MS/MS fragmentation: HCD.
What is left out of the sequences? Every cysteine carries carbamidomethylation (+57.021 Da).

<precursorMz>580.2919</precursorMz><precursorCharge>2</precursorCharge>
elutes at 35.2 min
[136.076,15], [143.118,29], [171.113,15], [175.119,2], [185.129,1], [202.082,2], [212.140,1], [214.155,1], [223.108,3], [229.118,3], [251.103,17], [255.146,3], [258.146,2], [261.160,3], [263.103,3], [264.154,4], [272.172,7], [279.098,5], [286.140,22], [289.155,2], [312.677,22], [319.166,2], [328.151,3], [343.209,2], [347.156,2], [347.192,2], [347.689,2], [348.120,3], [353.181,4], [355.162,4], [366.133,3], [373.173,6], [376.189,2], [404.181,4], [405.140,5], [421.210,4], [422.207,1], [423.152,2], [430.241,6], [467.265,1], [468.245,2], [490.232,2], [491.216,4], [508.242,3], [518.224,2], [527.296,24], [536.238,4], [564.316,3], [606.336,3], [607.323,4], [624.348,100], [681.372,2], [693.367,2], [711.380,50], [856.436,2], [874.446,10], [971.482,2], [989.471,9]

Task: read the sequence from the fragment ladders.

The precursor ion (m/z 580.2919, charge 2+) has a neutral mass of 1158.569 Da.

With water plus a proton (19.018) as the starting point, the y ladder from the C-terminus reads:
y1 175.119: +156.101 = R
y2 272.172: +97.053 = P
y3 343.209: +71.037 = A
y4 430.241: +87.032 = S
y5 527.296: +97.055 = P
y6 624.348: +97.052 = P
y7 711.380: +87.032 = S
y8 874.446: +163.066 = Y
y9 989.471: +115.025 = D
From: last y ion; to: whole peptide (MH+); difference: 170.11 = a gap consistent with A + V, or G + L/I

The b series is read from the N-terminus and starts from a proton (1.007):
b2 171.113: +170.106 = a gap consistent with A + V, or G + L/I
b3 286.140: +115.027 = D
b5 536.238: +250.098 = a gap consistent with S + Y

The steps fix [170.106 Da]DYSPPSAPR, where a mass stands for residues that they leave open.

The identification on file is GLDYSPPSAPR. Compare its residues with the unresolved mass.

- GL: calculated 170.106, observed 170.106
Whole peptide: calculated 1158.567 Da, measured 1158.569.

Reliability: 99%
Fragment ions:
175.12 y1 +R
272.17 y2 +P
343.21 y3 +A
430.24 y4 +S
527.30 y5 +P
264.15 y5^2
624.35 y6 +P
312.68 y6^2
711.38 y7 +S
874.45 y8 +Y
989.47 y9 +D
171.11 b2 +GL
286.14 b3 +D
536.24 b5 +YS
255.15 y2-NH3
606.34 y6-H2O
607.32 y6-NH3
693.37 y7-H2O
347.19 y7-H2O^2
856.44 y8-H2O
518.22 b5-H2O
143.12 a2
258.15 a3
508.24 a5
223.11 int YS-CO
229.12 int LD
251.10 int YS
279.10 int DY
348.12 int DYS-H2O
353.18 int PPSA
366.13 int DYS
136.08 Y immonium